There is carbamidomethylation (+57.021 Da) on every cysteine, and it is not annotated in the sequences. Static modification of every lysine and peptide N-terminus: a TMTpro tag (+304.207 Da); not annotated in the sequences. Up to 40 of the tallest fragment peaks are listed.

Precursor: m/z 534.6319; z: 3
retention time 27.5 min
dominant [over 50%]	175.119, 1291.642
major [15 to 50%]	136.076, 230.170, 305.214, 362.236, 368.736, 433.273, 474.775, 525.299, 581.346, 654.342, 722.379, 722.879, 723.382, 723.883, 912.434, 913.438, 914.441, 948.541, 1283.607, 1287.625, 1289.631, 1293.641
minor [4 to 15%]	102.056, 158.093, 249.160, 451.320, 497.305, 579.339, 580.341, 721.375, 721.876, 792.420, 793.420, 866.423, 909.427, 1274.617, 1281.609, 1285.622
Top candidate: GYEPDKER
Probability correct: 99%
Monoisotopic mass: 1600.8706 Da
Matched intensity: 36%
Bonds covered: 5 of 7
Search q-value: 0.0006
Measured neutral mass: 1600.874 Da
Ions assigned:
175.119 → y1
654.342 → b3
474.775 → y5^2
525.299 → b2
368.736 → y3^2
136.076 → imm Y
948.541 → y5
305.214 → intact tag
362.236 → b1
158.093 → y1-NH3
866.423 → b5
102.056 → imm E
497.305 → a2

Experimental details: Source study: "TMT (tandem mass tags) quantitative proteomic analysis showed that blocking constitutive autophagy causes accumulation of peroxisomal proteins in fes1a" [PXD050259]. The sample was taken from Arabidopsis thaliana. Enzymatic digestion was performed using trypsin. Spectra were recorded on Q Exactive HF using HCD fragmentation.